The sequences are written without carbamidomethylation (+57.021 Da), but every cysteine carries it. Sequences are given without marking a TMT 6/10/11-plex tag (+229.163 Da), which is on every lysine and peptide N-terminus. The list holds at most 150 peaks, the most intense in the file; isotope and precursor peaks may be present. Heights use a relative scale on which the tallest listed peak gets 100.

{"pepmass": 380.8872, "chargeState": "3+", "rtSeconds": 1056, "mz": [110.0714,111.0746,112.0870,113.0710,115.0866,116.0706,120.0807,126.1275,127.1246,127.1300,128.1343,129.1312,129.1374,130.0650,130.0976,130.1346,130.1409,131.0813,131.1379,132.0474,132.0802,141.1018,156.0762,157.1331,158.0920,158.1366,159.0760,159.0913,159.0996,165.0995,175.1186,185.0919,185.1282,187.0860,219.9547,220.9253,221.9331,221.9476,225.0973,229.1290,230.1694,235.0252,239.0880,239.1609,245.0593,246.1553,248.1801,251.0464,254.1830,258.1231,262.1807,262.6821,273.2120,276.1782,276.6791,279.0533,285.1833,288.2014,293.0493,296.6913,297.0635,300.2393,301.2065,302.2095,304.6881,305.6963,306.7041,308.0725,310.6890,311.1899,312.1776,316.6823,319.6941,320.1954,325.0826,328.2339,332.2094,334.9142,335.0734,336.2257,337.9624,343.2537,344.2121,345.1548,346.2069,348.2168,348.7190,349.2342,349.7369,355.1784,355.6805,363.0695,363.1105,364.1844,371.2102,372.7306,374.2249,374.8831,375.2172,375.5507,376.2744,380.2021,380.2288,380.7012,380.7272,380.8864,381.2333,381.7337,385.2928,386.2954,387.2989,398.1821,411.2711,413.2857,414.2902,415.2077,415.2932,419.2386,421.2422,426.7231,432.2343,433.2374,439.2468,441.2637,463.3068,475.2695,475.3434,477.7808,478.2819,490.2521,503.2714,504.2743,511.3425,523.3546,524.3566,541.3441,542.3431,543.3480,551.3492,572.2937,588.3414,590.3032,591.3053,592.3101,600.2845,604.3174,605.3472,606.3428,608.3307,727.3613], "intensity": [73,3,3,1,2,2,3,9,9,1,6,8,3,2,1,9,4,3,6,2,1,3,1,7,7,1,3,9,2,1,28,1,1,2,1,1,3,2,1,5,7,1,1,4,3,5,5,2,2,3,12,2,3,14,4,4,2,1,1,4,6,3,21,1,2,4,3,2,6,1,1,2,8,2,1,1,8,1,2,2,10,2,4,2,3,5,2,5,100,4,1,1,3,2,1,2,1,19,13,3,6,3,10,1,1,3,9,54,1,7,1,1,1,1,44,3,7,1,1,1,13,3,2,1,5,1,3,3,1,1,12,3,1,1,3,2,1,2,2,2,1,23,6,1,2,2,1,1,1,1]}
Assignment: ALHSAWAR
Est. probability: 0.99
Mods: only the fixed ones
Elemental formula: C49[13C]4H82N15[15N]O12
Calculated mass: 1139.6403 Da
Matched peaks: 110.0714 H immonium, 111.0746 H immonium 13C, 112.0870 R-NH3 immonium, 126.1275 reporter, 127.1246 reporter, 127.1300 reporter, 128.1343 reporter, 129.1312 reporter, 129.1374 reporter, 130.1346 reporter, 130.1409 reporter, 131.0813 int SA-CO, 131.1379 reporter, 158.0920 y1-NH3, 159.0760 int SA, 159.0913 W immonium, 175.1186 y1, 225.0973 int HS, 229.1290 y2-NH3, 230.1694 cleaved tag, 246.1553 y2, 258.1231 int AW, 273.2120 a1, 276.1782 b3++, 276.6791 b3++ 13C, 301.2065 b1, 302.2095 b1 13C, 310.6890 b4-H2O++, 311.1899 b4-H2O++ 13C, 319.6941 b4++, 320.1954 b4++ 13C, 345.1548 int SAW, 346.2069 b5-H2O++, 355.1784 y6-H2O++, 355.6805 y6-H2O++ 13C, 364.1844 y6++, 374.8831 precursor-H2O+++, 375.2172 precursor-H2O+++ 13C, 375.5507 precursor-H2O+++ 13C2, 380.8864 precursor+++, 386.2954 a2, 387.2989 a2 13C, 414.2902 b2, 415.2077 y3-NH3, 415.2932 b2 13C, 432.2343 y3, 433.2374 y3 13C, 439.2468 b6-H2O++, 503.2714 y4, 504.2743 y4 13C, 523.3546 a3, 551.3492 b3, 572.2937 y5-H2O, 590.3032 y5, 591.3053 y5 13C, 592.3101 y5 13C2, 727.3613 y6

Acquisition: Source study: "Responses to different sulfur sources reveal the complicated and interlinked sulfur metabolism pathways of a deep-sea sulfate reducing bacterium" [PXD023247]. This sample is of Oceanidesulfovibrio marinus origin. Sample conditions: run type: fraction series; strain: CS1; material: cells. Digestion of the proteins employed trypsin. The peptide ions were fragmented by HCD; the mass spectrometer was Q Exactive Plus.